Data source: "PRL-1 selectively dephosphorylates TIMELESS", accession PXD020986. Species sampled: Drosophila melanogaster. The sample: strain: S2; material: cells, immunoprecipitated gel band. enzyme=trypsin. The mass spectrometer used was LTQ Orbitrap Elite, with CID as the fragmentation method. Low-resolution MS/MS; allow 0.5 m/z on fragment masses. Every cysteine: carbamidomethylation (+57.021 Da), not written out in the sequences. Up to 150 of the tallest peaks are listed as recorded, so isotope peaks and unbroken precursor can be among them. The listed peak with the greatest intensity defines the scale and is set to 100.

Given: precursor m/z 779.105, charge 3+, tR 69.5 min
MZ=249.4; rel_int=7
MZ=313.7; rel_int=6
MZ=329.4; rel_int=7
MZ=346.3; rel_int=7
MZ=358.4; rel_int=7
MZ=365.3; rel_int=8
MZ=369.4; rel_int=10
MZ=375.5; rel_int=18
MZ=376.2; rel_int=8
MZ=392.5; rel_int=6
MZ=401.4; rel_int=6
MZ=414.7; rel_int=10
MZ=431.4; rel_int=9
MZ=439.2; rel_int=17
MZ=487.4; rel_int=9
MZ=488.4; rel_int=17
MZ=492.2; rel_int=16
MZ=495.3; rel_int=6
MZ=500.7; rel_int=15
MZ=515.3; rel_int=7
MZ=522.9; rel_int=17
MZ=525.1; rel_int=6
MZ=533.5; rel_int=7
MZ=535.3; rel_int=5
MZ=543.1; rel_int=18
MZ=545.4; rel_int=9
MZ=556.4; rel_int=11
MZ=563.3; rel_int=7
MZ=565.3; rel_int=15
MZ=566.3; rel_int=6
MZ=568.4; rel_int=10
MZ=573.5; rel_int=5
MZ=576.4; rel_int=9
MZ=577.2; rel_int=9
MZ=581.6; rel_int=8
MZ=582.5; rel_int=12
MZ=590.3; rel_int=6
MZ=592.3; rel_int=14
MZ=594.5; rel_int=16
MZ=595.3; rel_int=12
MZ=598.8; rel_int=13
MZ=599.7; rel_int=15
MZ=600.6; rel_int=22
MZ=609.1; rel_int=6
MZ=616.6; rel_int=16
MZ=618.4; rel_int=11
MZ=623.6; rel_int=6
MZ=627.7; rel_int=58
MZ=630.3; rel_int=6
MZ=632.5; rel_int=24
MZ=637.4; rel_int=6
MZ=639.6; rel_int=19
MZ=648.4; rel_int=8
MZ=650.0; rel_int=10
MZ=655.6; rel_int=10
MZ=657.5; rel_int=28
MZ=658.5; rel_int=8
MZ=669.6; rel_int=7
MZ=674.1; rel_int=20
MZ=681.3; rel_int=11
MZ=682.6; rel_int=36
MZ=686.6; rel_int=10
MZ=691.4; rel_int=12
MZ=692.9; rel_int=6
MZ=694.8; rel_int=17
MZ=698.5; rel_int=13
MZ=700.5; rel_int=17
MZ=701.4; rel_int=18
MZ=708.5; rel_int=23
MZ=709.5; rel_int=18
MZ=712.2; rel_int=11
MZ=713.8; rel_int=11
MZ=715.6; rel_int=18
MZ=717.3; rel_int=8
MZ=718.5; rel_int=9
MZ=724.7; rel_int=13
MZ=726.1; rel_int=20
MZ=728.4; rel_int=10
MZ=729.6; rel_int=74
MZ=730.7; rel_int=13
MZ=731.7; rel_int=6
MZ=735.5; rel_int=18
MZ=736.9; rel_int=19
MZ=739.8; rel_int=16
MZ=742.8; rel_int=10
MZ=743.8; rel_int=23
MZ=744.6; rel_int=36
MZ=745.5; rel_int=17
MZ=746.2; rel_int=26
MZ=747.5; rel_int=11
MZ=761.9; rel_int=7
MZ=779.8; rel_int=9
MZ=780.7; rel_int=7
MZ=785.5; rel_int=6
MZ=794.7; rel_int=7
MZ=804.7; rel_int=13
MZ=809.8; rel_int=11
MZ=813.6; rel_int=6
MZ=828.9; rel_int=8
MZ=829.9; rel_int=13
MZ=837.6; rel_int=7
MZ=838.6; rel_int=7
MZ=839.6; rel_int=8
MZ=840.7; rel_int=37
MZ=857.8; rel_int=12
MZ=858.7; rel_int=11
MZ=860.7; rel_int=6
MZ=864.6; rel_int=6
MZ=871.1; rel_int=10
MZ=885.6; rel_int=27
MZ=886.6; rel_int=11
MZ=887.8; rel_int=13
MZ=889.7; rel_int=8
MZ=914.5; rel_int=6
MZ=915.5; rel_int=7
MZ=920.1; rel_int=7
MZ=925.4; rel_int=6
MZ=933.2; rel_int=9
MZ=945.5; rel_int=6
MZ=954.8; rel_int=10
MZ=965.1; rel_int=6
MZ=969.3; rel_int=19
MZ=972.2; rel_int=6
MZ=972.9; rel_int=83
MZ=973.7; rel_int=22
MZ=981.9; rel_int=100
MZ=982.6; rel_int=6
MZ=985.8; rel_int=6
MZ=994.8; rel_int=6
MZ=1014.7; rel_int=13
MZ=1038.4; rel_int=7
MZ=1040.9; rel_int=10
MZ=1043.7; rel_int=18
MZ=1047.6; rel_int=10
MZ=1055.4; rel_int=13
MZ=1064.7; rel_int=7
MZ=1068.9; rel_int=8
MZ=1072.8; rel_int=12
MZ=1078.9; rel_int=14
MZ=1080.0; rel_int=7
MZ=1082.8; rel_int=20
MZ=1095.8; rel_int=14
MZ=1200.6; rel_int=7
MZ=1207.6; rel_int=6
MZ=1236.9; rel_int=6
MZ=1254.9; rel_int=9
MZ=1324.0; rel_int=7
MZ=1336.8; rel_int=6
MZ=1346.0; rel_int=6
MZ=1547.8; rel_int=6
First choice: ILFPGEIPNTPLASGVLQLNNK (prob. 99%)
Explained intensity: 31%
Bond coverage: 13 of 21
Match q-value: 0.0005
Measured neutral mass: 2334.293 Da
What each peak is:
y3	375.5
y4	488.4
y5	616.6
y6	729.6
y8	885.6
y9	972.9
y10	1043.7
y12++	627.7
y18++	933.2
y19++	981.9
y20++	1055.4
b6	657.5
b10	1082.8
b13++	682.6
b17++	860.7
b20++	1038.4
y3-NH3	358.4
b6-H2O	639.6
b10-H2O	1064.7
a3	346.3
b14++ or y14-H2O++	726.1
b6 M+1	658.5
y6 M+1	730.7
y8 M+1	886.6